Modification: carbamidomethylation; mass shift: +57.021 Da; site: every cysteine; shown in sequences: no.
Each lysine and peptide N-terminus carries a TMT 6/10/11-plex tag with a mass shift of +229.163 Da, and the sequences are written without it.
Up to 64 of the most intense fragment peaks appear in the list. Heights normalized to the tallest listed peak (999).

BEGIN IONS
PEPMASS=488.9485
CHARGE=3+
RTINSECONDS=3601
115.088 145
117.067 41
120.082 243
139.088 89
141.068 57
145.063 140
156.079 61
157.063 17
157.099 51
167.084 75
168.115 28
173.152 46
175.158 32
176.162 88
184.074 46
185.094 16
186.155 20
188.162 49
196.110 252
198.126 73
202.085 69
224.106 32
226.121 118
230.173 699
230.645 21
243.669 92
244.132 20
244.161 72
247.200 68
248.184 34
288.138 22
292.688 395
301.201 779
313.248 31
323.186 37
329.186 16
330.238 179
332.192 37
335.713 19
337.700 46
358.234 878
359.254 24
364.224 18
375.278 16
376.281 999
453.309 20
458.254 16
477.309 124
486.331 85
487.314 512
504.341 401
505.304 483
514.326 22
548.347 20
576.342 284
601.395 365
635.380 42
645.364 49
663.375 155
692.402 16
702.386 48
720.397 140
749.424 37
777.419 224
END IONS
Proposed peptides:
1. QFASGGSPQK, probability 99%
Monoisotopic mass: 1463.8138 Da
Explained intensity: 85%
From protein: Small ribosomal subunit protein uS12 (rpsL, B8G1W1)
Protein positions: 35-44
Species: Desulfitobacterium hafniense
Neutral mass: 1463.824 Da
Matched peaks:
- 117.067: int SG-CO
- 120.082: Imm-F
- 145.063: int SG
- 157.099: int SP-CO
- 167.084: int SP-H2O
- 184.074: int SGG-H2O
- 185.094: int SP
- 198.126: int PQ-CO
- 202.085: int SGG
- 226.121: int PQ
- 230.173: cleaved tag
- 244.161: y2-NH3 2+
- 292.688: y3-NH3 2+
- 301.201: y3 2+
- 330.238: a1
- 335.713: y4-H2O 2+
- 358.234: b1
- 359.254: y1-NH3
- 364.224: y5-H2O 2+
- 376.281: y1
- 477.309: a2
- 486.331: y2-H2O
- 487.314: y2-NH3
- 504.341: y2
- 505.304: b2
- 548.347: a3
- 576.342: b3
- 601.395: y3
- 635.380: a4
- 645.364: b4-H2O
- 663.375: b4
- 692.402: a5
- 702.386: b5-H2O
- 720.397: b5
- 749.424: a6
- 777.419: b6

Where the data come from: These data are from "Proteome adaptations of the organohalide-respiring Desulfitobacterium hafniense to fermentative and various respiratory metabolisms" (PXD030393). Organism: Desulfitobacterium hafniense DCB-2. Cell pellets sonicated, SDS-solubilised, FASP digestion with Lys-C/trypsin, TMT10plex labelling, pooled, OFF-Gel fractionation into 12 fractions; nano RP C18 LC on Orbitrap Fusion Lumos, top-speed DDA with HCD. Sample conditions: strain: DCB-2; material: cells; extract: OFF-Gel peptide fraction; fraction: 12. Cleavage enzyme: trypsin. Fragment spectra were generated by HCD and measured on Orbitrap Fusion Lumos.